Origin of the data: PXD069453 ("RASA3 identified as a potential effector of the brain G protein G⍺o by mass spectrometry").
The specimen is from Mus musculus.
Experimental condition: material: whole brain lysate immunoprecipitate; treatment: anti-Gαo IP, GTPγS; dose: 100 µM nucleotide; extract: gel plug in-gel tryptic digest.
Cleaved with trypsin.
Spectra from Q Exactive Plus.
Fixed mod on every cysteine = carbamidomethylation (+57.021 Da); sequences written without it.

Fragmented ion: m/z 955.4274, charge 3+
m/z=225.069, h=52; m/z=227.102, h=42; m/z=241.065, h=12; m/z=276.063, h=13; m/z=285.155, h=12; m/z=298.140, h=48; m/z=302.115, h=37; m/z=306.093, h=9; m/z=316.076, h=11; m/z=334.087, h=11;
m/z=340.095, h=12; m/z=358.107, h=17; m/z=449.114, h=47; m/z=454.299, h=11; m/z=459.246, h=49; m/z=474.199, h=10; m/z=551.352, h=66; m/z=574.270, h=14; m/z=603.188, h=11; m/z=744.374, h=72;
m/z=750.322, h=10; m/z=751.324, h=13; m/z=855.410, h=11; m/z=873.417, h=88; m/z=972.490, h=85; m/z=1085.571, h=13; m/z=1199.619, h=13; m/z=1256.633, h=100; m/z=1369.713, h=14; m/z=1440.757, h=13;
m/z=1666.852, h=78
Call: [Acetyl]-MCDPGM[Oxidation]TAFEPEALGNLVEGLDFHR [55%]; else [Acetyl]-MCDP[Oxidation]GMTAFEPEALGNLVEGLDFHR [30%]
Species: Mus musculus
Neutral mass: 2863.260 Da
Matched peaks for the first candidate: 459.246 [y3], 574.270 [y4], 744.374 [y6], 873.417 [y7], 972.490 [y8], 1085.571 [y9], 1199.619 [y10], 1256.633 [y11], 1369.713 [y12], 1440.757 [y13], 1666.852 [y15], 334.087 [b2], 449.114 [b3], 603.188 [b5], 855.410 [y7-H2O], 316.076 [b2-H2O], 306.093 [a2], 227.102 [internal EP], 276.063 [internal CD], 285.155 [internal LGN], 298.140 [internal PEA], 302.115 [internal PGM[Oxidation]], 474.199 [internal PGM[Oxidation]TA]